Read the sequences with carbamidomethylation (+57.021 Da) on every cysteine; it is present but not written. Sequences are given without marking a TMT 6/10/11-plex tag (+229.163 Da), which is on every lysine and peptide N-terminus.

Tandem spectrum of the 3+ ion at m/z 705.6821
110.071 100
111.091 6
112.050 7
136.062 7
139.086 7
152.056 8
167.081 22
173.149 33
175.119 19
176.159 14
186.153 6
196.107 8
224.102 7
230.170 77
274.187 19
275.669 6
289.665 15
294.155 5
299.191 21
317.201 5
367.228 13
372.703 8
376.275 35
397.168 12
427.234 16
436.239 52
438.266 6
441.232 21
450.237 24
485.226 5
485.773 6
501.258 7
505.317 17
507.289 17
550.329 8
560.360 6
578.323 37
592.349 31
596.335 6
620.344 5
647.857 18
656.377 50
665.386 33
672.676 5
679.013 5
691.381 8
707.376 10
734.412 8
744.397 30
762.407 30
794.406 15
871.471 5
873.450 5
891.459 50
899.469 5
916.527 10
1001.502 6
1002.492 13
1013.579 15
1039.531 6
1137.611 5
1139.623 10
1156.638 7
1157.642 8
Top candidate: HASAPS[Phospho]HVQPSDSEK (60%); else HAS[Phospho]APSHVQPSDSEK (40%)
The peaks do not settle the modification site.
From protein: TBC1 domain family member 4 (TBC1D4, O60343) | Residues: 339-353 | Species: Homo sapiens | Precursor neutral mass: 2114.024 Da
Peak identities for the leading candidate:
y1	376.275
y2	505.317
y3	592.349
y4	707.376
y5	794.406
y6	891.459
b1	367.228
b2	438.266
b4	596.335
y6-H2O	873.450
y7-H2O	1001.502
y7-NH3	1002.492
y7-H2O^2+	501.258
b3-H2O	507.289
b4-H2O	578.323
b4-H2O^2+	289.665
b6-H3PO4	762.407
b7-H3PO4	899.469
b7-H3PO4^2+	450.237
immonium H	110.071
tag ion	230.170

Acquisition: The origin of the sample is Homo sapiens. Peptides were produced with trypsin as the protease. MS used: Q Exactive.